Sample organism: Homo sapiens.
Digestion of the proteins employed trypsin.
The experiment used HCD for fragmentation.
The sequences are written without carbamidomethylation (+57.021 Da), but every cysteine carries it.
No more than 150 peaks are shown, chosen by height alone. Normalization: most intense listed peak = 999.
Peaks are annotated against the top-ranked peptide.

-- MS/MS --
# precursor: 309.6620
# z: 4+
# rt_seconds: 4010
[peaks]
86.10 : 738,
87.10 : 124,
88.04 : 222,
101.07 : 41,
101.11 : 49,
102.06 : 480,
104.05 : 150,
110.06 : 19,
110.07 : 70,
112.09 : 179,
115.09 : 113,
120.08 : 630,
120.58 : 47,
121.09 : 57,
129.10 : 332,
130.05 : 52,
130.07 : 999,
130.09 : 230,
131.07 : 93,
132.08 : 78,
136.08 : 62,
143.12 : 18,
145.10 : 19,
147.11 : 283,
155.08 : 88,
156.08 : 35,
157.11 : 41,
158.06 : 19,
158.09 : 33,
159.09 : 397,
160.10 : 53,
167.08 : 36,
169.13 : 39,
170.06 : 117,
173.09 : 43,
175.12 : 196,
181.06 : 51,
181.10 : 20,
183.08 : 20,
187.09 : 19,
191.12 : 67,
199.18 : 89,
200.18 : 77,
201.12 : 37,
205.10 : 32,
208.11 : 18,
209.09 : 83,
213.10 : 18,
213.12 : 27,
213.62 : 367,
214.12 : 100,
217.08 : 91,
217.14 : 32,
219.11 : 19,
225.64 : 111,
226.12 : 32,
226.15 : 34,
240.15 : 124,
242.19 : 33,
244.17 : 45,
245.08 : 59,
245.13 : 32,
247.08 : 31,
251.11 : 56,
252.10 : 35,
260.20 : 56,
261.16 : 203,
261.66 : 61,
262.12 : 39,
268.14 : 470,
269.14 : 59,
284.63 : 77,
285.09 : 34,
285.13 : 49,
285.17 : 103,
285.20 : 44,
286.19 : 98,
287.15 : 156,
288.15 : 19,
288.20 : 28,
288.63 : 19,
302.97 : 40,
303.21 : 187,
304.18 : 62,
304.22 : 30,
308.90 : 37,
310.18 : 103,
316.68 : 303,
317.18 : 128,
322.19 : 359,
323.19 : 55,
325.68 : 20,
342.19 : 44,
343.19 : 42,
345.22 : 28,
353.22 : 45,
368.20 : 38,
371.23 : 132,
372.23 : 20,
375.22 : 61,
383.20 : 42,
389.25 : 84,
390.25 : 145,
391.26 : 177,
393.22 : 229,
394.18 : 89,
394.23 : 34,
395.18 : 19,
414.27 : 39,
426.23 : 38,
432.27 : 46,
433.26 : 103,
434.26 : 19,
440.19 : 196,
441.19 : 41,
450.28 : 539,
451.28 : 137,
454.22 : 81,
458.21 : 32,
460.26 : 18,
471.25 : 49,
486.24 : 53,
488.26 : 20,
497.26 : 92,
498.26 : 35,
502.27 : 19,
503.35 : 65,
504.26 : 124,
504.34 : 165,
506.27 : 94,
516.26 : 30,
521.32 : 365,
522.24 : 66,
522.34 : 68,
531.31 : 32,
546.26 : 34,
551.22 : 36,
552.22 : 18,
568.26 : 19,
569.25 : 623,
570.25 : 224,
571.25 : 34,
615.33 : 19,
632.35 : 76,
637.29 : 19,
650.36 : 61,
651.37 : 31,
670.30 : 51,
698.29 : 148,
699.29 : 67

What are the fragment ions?
147.11 -> y1; 303.21 -> y2; 450.28 -> y3; 225.64 -> y3^2+; 521.32 -> y4; 261.16 -> y4^2+; 650.36 -> y5; 325.68 -> y5^2+; 383.20 -> y6^2+; 285.17 -> b2; 471.25 -> b3; 129.10 -> y1-18; 130.09 -> y1-17; 285.20 -> y2-18; 286.19 -> y2-17; 432.27 -> y3-18; 433.26 -> y3-17; 632.35 -> y5-18; 316.68 -> y5-18^2+; 268.14 -> b2-17; 454.22 -> b3-17; 568.26 -> b4-18; 569.25 -> b4-17; 284.63 -> b4-18^2+; 285.13 -> b4-17^2+; 698.29 -> b5-17; 458.21 -> b7-18^2+; 101.07 -> a1; 88.04 -> Imm-D; 101.11 -> Imm-K; 102.06 -> Imm-E; 112.09 -> Imm-R-17; 120.08 -> Imm-F; 159.09 -> Imm-W; 121.09 -> Imm-F isotope; 160.10 -> Imm-W isotope; 226.15 -> y3^2+ isotope; 261.66 -> y4^2+ isotope; 269.14 -> b2-17 isotope; 304.22 -> y2 isotope; 317.18 -> y5-18^2+ isotope; 434.26 -> y3-17 isotope; 451.28 -> y3 isotope; 570.25 -> b4-17 isotope; 571.25 -> b4-17 2nd isotope; 651.37 -> y5 isotope; 699.29 -> b5-17 isotope

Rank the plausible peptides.
QRWDEAFRK 99%